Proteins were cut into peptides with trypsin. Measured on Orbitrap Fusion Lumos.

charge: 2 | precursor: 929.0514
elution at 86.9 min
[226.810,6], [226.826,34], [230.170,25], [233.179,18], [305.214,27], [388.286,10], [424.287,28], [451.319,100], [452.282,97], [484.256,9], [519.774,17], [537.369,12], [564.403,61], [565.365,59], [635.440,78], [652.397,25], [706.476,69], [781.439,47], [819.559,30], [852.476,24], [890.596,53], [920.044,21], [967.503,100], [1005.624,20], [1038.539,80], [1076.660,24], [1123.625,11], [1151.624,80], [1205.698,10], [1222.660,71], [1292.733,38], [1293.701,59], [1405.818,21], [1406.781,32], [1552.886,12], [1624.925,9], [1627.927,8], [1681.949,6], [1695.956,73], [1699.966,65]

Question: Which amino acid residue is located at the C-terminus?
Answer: Lysine, K.

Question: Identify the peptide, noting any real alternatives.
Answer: [TMTpro]-FISEADALAALK[TMTpro]
Certainty: 0.99
Runners-up: n/a

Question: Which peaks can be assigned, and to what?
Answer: 451.319: y1 | 564.403: y2 | 635.440: y3 | 706.476: y4 | 819.559: y5 | 890.596: y6 | 1005.624: y7 | 1076.660: y8 | 1205.698: y9 | 1292.733: y10 | 1405.818: y11 | 452.282: b1 | 565.365: b2 | 652.397: b3 | 781.439: b4 | 852.476: b5 | 967.503: b6 | 1038.539: b7 | 1151.624: b8 | 1222.660: b9 | 1293.701: b10 | 1406.781: b11 | 424.287: a1 | 537.369: a2 | 1123.625: a8 | 920.044: prec-H2O++ | 305.214: whole tag